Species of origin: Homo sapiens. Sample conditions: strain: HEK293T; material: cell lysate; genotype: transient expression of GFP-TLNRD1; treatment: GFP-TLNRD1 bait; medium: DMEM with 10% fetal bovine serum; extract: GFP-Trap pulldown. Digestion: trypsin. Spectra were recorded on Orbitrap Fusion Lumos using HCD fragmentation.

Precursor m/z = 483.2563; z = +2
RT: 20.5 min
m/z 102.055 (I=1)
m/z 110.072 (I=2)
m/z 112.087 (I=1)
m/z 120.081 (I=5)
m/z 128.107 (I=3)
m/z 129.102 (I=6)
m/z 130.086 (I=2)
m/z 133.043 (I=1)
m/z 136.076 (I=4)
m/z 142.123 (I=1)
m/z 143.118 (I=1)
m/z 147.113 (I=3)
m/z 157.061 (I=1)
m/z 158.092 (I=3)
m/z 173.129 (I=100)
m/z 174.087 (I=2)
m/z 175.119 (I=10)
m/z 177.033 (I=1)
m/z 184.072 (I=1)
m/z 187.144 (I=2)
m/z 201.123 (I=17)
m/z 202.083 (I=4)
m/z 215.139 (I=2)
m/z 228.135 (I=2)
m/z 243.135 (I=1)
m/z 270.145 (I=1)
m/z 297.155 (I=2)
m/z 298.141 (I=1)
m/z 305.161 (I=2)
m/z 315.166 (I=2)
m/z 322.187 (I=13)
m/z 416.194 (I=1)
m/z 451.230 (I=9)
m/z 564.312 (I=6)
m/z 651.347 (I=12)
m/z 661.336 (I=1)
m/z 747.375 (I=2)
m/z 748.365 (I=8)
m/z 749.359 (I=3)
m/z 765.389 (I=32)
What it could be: {"SLNSIEFR": 0.99}
Mods: none | Formula: C42H68N12O14 | Theoretical neutral mass: 964.4978 Da | Precursor mass error: +0.3 ppm | Bonds covered: 6 of 7 | Protein: DNA-dependent protein kinase catalytic subunit (PRKDC, P78527) | Species: Homo sapiens | Neutral mass: 964.498 Da | Stretches of unproven order: S1-L2
Peak assignments: 173.13 is a2; 765.39 is y6; 201.12 is b2; 322.19 is y2; 651.35 is y5; 175.12 is y1; 451.23 is y3; 748.37 is y6-NH3; 564.31 is y4; 120.08 is immonium F; 202.08 is int. NS; 158.09 is y1-NH3; 305.16 is y2-NH3; 315.17 is b3; 174.09 is int. NS-CO; 297.16 is b3-H2O; 747.38 is y6-H2O; 228.14 is int. LN; 215.14 is int. IE-CO; 102.06 is immonium E; 298.14 is b3-NH3; 112.09 is immonium R-NH3; 184.07 is int. NS-H2O; 243.14 is int. IE